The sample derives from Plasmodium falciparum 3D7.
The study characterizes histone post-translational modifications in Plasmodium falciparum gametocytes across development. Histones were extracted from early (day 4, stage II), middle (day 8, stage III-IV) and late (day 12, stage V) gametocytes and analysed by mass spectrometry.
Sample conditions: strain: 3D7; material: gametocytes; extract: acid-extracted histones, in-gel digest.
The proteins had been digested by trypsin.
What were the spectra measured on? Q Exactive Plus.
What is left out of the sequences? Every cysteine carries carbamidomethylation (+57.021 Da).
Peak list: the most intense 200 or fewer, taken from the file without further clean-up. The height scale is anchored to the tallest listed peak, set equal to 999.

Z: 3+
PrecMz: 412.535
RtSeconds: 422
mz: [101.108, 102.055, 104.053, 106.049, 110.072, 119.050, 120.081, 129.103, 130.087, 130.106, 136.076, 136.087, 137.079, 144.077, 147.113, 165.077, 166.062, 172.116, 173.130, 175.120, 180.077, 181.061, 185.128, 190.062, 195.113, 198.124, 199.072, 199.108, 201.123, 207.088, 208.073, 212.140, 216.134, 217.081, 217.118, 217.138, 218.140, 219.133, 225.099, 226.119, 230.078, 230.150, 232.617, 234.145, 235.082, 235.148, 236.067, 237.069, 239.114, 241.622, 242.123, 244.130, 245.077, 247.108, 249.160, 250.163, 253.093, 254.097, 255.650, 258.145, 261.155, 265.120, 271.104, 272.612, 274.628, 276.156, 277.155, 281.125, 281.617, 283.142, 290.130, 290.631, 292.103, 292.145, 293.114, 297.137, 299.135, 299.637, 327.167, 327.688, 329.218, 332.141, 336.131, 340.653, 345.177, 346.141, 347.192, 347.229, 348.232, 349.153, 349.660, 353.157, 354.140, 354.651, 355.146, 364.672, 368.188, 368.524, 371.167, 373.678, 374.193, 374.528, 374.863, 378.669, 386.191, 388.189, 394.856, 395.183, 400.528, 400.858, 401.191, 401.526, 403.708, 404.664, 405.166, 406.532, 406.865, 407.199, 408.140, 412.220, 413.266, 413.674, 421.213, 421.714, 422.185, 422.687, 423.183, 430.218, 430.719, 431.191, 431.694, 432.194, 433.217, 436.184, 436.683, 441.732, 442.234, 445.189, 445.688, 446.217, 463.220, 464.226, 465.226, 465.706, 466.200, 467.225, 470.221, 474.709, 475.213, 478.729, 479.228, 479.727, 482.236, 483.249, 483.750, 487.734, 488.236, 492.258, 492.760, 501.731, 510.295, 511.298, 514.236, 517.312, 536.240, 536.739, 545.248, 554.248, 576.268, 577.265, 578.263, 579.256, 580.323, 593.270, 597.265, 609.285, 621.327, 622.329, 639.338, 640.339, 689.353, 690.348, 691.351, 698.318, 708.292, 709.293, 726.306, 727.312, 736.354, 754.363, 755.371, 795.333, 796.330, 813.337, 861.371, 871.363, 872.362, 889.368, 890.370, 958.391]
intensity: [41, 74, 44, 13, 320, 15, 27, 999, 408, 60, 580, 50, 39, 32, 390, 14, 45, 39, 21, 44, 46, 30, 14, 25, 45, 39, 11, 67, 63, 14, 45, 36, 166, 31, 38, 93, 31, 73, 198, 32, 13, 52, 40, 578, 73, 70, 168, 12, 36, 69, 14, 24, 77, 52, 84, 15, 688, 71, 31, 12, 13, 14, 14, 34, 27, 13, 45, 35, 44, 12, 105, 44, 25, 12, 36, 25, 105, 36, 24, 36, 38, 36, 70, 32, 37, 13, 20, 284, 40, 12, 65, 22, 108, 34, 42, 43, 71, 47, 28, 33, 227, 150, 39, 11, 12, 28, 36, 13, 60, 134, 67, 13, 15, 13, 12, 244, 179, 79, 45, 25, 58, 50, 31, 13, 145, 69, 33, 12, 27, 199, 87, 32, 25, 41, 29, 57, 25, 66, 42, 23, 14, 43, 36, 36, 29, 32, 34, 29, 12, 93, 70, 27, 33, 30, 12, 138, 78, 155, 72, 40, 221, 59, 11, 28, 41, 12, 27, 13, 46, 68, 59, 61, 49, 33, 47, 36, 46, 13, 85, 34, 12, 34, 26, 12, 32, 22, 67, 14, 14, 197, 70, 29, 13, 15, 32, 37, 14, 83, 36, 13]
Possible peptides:
* DHTKDEYLSK (firm)
Chemical formula: C53H82N14O20
Monoisotopic mass: 1234.5830 Da
Matched intensity: 69%
Backbone bonds with an ion: 9 of 9
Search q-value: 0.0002
Protein match: Osmiophilic body protein G377 (PF3D7_1250100, Q8I4T3)
Protein positions: 2987-2996
Measured neutral mass: 1234.583 Da
Fragment assignments:
101.108  imm K
102.055  imm E
110.072  imm H
129.103  y1-18
130.087  y1-17
130.106  y1-18 iso1
136.076  imm Y
137.079  imm Y iso1
147.113  y1
173.130  internal LS-28
201.123  internal LS
212.140  internal TK-18
216.134  y2-18
217.081  internal DE-28
217.118  y2-17
225.099  a2
230.150  internal TK
232.617  b4-18^2
234.145  y2
235.082  b2-18
235.148  y2 iso1
239.114  internal HT
241.622  b4^2
242.123  b4^2 iso1
244.130  internal KD
245.077  internal DE
249.160  internal YL-28
250.163  internal YL-28 iso1
253.093  b2
254.097  b2 iso1
255.650  y4^2
265.120  internal EY-28
277.155  internal YL
290.130  b5-18^2
290.631  b5-18^2 iso1
293.114  internal EY
299.135  b5^2
299.637  b5^2 iso1
327.167  internal TKD-18
329.218  y3-18
336.131  b3-18
345.177  internal TKD
347.229  y3
348.232  y3 iso1
354.140  b3
354.651  b6-18^2
355.146  b3 iso1
374.193  y9^3
374.528  y9^3 iso1
374.863  y9^3 iso2
406.532  precursor-18^3
406.865  precursor-18^3 iso1
407.199  precursor-18^3 iso2
408.140  internal DEY
433.217  y7-17^2
436.184  b7-18^2
436.683  b7-18^2 iso1
441.732  y7^2
442.234  y7^2 iso1
445.189  b7^2
445.688  b7^2 iso1
464.226  b4-18
482.236  b4
483.249  y8-18^2
483.750  y8-18^2 iso1
492.258  y8^2
492.760  y8^2 iso1
501.731  b8^2
510.295  y4
511.298  y4 iso1
536.240  b9-18^2
536.739  b9-18^2 iso1
545.248  b9^2
579.256  b5-18
597.265  b5
621.327  y5-18
622.329  y5-18 iso1
639.338  y5
640.339  y5 iso1
708.292  b6-18
709.293  b6-18 iso1
726.306  b6
727.312  b6 iso1
736.354  y6-18
754.363  y6
755.371  y6 iso1
861.371  a7
871.363  b7-18
872.362  b7-18 iso1
889.368  b7
890.370  b7 iso1